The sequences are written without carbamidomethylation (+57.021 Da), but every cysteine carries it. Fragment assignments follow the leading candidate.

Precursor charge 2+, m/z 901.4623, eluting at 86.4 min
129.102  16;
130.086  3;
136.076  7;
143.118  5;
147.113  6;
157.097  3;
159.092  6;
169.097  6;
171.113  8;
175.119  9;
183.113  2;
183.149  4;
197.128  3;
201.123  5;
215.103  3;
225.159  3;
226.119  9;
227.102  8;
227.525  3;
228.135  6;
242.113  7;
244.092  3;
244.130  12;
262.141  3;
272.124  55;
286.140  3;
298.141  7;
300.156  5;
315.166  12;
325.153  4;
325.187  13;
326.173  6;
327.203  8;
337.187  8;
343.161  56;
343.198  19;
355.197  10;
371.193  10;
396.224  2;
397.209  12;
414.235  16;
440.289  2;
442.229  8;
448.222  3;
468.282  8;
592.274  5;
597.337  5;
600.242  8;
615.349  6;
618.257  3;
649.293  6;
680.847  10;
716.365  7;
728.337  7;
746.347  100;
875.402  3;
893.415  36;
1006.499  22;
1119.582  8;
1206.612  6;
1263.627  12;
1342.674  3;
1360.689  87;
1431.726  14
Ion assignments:
147.113	y(1) +K
262.141	y(2) +D
448.222	y(3) +W
592.274	y(5) +GS
649.293	y(6) +G
746.347	y(7) +P
893.415	y(8) +F
1006.499	y(9) +L
1119.582	y(10) +I
1206.612	y(11) +S
1263.627	y(12) +G
1360.689	y(13) +P
680.847	y(13)++
1431.726	y(14) +A
716.365	y(14)++
215.103	b(2) +VN[Deamidated]
272.124	b(3) +G
371.193	b(4) +V
442.229	b(5) +A
129.102	y(1)-H2O
130.086	y(1)-NH3
728.337	y(7)-H2O
875.402	y(8)-H2O
1342.674	y(13)-H2O
244.130	a(3)
343.198	a(4)
414.235	a(5)
143.118	internal VA-CO
157.097	internal GV
169.097	internal AP
171.113	internal VA
183.113	internal SI-H2O
201.123	internal SI
226.119	internal APG
228.135	internal GVA
242.113	internal PGS
325.187	internal GVAP
343.161	internal N[Deamidated]GVA
355.197	internal PGSI
468.282	internal PGSIL
600.242	internal PGGSWD
615.349	internal PGSILF
159.092	imm. W
Top hit: VN[Deamidated]GVAPGSILFPGGSWDK
Match probability: 98%
Molecular formula: C83H124N20O25; Monoisotopic mass: 1800.9046 Da; Error: +3.0 ppm; Share of listed intensity explained: 85%; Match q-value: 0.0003; Protein: 3-oxoacyl-(Acyl-carrier-protein) reductase (MXAN_6909, Q1CX50); Protein positions: 181-198; Organism: Myxococcus xanthus; Order not shown by the fragments: V1-N2, G14-S15

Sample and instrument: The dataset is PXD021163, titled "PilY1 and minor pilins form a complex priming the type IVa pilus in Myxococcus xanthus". Taxonomy: Myxococcus xanthus DK 1622. Conditions of this sample: strain: DK1622 derivative. Proteolysis was carried out with trypsin. The peptides were measured on Q Exactive.